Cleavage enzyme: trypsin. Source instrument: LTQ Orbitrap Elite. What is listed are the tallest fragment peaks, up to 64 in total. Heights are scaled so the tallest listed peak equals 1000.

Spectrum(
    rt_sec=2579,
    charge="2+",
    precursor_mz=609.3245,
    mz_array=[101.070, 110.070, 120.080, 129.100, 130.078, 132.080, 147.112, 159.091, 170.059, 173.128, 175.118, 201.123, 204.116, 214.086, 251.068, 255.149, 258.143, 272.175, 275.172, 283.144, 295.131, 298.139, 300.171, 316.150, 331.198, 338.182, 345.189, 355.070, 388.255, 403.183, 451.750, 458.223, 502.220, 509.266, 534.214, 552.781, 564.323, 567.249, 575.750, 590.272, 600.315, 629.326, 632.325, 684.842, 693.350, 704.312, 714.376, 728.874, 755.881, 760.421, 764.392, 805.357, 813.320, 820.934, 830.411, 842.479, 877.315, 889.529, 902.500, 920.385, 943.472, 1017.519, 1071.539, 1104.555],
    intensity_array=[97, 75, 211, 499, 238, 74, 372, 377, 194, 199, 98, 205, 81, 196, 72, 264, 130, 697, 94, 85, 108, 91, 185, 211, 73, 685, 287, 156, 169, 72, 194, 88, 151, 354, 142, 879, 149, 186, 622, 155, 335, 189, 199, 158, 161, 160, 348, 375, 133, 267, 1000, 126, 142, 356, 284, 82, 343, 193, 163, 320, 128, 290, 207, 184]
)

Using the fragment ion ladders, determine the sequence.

Neutral mass 1216.634 Da (precursor m/z 609.3245, 2+).

y-ion ladder, read starting at the C-terminus, from H2O plus a proton (19.018):
y1 147.112: +128.094 = K
y2 275.172: +128.060 = Q
y3 388.255: +113.083 = L/I
y5 632.325: +244.070 = a gap that could be D + E, or M(+15.99) + P
y6 760.421: +128.096 = K
y8 902.500: +142.079 = a mass that would fit A + A
y9 1017.519: +115.019 = D
y10 1104.555: +87.036 = S
Step from the final y ion to the whole peptide (MH+): 113.09 = L/I

Start at 1.007 (a proton) and follow the b series from the N-terminus:
b2 201.123: +200.116 = a gap that could be L/I + S, or T + V
b3 316.150: +115.027 = D
b5 458.223: +142.073 = a mass that would fit A + A
b? 943.472: +485.249 = an unresolved gap
b? 1071.539: +128.067 = Q
The whole peptide (MH+ - H2O) lies 128.09 above the last b ion, matching K

The steps fix LSD[142.073]K[244.070]LQK, where a mass stands for residues that they leave open. L is written for L/I.

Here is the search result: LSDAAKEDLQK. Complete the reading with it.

Gap 142.073 -> AA (142.074)
Gap 244.070 -> ED (244.070)
Calculated mass 1216.630 Da; observed 1216.634 Da.

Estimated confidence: 0.99
Fragment assignments: 552.781 [y10 2+], 129.100 [y1-H2O], 147.112 [y1], 509.266 [y9 2+], 600.315 [parent-H2O 2+], 1017.519 [y9], 760.421 [y6], 316.150 [b3], 1071.539 [b10], 201.123 [b2], 632.325 [y5], 173.128 [a2], 451.750 [y8 2+], 1104.555 [y10], 388.255 [y3], 902.500 [y8], 258.143 [y2-NH3], 943.472 [b9], 101.070 [Imm-Q], 275.172 [y2], 298.139 [b3-H2O], 458.223 [b5]